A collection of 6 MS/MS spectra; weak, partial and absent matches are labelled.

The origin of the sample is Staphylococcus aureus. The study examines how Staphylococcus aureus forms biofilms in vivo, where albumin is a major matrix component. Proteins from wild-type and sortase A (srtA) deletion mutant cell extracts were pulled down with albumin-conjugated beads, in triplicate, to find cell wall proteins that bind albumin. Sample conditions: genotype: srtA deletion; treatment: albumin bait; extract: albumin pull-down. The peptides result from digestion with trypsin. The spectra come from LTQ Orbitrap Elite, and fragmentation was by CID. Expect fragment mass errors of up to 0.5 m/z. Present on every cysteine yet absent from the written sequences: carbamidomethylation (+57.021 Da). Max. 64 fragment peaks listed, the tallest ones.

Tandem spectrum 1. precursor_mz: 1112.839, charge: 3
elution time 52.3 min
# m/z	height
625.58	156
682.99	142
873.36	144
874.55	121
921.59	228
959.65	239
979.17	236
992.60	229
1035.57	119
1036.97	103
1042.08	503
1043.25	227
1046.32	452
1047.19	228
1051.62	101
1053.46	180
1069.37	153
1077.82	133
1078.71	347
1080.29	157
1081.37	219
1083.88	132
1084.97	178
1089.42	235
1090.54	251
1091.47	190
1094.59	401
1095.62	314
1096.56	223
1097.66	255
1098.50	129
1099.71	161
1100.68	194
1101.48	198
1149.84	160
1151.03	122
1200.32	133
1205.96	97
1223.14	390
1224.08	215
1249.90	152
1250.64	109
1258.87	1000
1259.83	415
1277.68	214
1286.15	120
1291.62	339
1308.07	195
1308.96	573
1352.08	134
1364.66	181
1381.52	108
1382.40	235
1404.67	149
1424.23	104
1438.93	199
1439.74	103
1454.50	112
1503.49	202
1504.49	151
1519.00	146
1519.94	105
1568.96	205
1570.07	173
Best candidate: unknown

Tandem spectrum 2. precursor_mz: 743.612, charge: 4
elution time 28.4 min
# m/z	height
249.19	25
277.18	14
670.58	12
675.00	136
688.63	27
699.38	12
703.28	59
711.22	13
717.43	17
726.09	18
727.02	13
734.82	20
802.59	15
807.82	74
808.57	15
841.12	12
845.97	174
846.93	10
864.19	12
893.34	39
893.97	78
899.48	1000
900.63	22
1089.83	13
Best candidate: unassigned

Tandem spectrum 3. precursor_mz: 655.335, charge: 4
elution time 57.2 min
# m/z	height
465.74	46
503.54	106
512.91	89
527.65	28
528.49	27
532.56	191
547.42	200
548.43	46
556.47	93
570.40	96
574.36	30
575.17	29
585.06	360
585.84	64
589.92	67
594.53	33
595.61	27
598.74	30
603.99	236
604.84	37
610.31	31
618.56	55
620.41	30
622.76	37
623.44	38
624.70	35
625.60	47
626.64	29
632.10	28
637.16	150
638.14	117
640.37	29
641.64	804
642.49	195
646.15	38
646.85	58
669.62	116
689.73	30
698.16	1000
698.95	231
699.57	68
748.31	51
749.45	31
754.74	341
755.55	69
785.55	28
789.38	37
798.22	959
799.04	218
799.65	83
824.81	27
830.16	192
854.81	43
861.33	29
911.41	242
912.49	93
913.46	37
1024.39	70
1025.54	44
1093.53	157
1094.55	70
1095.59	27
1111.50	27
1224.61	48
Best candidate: MPCTE(me)DYLSLILNRLCVLHEK
Probability: 0.55
Alternatives: MPCTED(me)YLSLILNRLCVLHEK (0.35)
Localization is not certain.
Annotated peaks for the first candidate:
- 503.54: y_12+++
- 512.91: b_8++
- 532.56: y_13+++
- 556.47: b_9++
- 570.40: y_14+++
- 585.06: y_9++
- 603.99: b_10-H2O++
- 641.64: y_10++
- 669.62: b_11++
- 698.16: y_11++
- 748.31: b_6
- 749.45: b_6 iso1
- 754.74: y_12++
- 785.55: y_6
- 798.22: y_13++
- 830.16: y_20+++
- 911.41: b_7
- 912.49: b_7 iso1
- 1024.39: b_8
- 1025.54: b_8 iso1
- 1093.53: b_9-H2O
- 1094.55: b_9-H2O iso1
- 1111.50: b_9
- 1224.61: b_10

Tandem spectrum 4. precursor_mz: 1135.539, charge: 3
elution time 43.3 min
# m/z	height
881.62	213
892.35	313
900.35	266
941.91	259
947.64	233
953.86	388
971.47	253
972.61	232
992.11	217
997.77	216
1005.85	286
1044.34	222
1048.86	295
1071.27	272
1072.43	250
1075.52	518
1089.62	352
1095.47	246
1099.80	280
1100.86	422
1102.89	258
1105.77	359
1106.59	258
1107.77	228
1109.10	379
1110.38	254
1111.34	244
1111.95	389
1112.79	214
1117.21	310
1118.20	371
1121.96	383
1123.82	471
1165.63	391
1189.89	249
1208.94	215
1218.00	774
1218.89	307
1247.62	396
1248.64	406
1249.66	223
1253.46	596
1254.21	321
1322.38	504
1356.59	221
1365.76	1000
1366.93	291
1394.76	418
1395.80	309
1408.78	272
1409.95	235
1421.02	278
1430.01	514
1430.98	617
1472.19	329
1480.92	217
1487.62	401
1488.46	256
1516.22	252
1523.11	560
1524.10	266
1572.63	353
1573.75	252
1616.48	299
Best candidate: unassigned

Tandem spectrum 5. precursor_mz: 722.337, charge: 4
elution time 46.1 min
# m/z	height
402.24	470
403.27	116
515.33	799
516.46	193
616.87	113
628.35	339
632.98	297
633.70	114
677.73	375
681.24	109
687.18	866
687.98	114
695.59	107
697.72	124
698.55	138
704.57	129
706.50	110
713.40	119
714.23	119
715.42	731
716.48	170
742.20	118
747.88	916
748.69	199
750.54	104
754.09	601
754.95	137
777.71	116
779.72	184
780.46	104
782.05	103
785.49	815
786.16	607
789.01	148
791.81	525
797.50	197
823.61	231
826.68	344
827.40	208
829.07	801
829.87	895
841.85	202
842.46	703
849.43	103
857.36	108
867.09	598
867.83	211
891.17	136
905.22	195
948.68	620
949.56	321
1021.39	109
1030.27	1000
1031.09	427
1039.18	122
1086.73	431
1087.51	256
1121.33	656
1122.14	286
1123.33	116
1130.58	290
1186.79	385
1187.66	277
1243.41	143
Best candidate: CCTKPE(me)SERMPCTEDYLSLILNR
Probability: 0.35
Alternatives: CCTKPESE(me)RMPCTEDYLSLILNR (0.35); CCTK(me)PESERMPCTEDYLSLILNR (0.10); CCTKPESER(me)MPCTEDYLSLILNR (0.05)
Localization is not certain.
Annotated peaks for the first candidate:
- 402.24: y_3
- 403.27: y_3 iso1
- 515.33: y_4
- 516.46: y_4 iso1
- 628.35: y_5
- 715.42: y_6
- 716.48: y_6 iso1
- 797.50: y_13++
- 826.68: b_13++
- 829.07: b_20+++
- 867.09: b_21+++
- 891.17: b_14++
- 948.68: b_15++
- 1030.27: b_16++
- 1086.73: b_17++
- 1186.79: b_19++
- 1243.41: b_20++

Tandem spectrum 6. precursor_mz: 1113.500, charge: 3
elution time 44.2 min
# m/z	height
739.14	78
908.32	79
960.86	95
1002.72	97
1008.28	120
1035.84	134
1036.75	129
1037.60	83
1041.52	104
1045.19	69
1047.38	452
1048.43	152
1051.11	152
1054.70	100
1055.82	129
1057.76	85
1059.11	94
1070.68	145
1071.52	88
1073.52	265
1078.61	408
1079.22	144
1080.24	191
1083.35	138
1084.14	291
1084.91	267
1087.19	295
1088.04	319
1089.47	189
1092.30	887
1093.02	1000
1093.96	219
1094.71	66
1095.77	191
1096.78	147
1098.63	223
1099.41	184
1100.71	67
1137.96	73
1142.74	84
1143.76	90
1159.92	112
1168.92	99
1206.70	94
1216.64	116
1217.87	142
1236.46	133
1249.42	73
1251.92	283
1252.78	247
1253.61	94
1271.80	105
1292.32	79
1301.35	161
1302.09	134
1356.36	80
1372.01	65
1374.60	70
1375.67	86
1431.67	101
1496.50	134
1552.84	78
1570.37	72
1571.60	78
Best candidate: unknown